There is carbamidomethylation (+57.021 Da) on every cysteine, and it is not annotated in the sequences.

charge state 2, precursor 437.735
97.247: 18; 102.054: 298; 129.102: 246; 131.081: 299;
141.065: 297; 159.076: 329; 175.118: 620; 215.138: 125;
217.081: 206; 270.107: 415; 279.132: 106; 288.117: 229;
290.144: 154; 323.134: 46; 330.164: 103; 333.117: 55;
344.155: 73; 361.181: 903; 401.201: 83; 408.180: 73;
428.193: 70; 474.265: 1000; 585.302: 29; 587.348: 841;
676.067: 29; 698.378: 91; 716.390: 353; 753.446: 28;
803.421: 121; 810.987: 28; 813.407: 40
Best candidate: ASELLADR
Certainty: 0.99
Modified residues: none | Molecular formula: C36H63N11O14 | Calculated monoisotopic mass: 873.4556 Da | Explained intensity: 88% | Cleavages seen: 7 of 7 | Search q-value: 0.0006 | Source protein: DNA topoisomerase 1 (topA, A0R5D9) | Residues whose order the peaks leave open: none
Assignments:
- y1+, 175.118
- y2+, 290.144
- y3+, 361.181
- y4+, 474.265
- y5+, 587.348
- y6+, 716.390
- y7+, 803.421
- b2+, 159.076
- b3+, 288.117
- b4+, 401.201
- y3-NH3+, 344.155
- y6-H2O+, 698.378
- b2-H2O+, 141.065
- b3-H2O+, 270.107
- a2+, 131.081
- internal SE, 217.081
- internal SEL, 330.164
- E immonium, 102.054

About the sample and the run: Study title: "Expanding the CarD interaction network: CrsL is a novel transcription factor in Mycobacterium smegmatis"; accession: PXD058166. The sample was taken from Mycolicibacterium smegmatis. Recorded for this sample: material: cells; genotype: CarD-FLAG; treatment: anhydrotetracycline induction; dose: 1 ng/mL anhydrotetracycline; time: exponential phase (6 h); medium: Middlebrook 7H9 with 0.2% glycerol and 0.05% Tween 80; extract: anti-FLAG immunoprecipitation eluate. Digestion of the proteins employed trypsin. These are HCD spectra acquired on Orbitrap Fusion Lumos.